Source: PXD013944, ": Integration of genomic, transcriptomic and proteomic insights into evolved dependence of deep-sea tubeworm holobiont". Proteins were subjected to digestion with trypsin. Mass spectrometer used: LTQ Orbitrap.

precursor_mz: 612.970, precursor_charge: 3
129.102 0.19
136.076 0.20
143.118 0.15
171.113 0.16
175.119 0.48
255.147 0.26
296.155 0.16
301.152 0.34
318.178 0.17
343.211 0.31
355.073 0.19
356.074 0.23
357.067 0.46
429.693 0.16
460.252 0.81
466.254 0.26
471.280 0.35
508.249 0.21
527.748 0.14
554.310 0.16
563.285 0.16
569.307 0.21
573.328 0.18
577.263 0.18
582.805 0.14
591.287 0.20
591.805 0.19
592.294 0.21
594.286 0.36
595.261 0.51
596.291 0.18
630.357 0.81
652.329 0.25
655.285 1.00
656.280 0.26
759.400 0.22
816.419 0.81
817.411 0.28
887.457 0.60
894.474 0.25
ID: ALEHGM(ox)PPTAGEGIGIDR (confident)
PTMs: oxidation on M6; Molecular formula: C77H125N23O27S; Share of listed intensity explained: 54%; Bond coverage: 9 of 17
Ion assignments:
143.118 int. GI-CO
171.113 int. GI
175.119 y1
296.155 b3-H2O
460.252 y4
508.249 b5
573.328 y5
582.805 y12-H2O^2+
591.287 b6-CH4SO
591.805 y12^2+
595.261 b12-H2O^2+
630.357 y6
655.285 b6
759.400 y7
816.419 y8
887.457 y9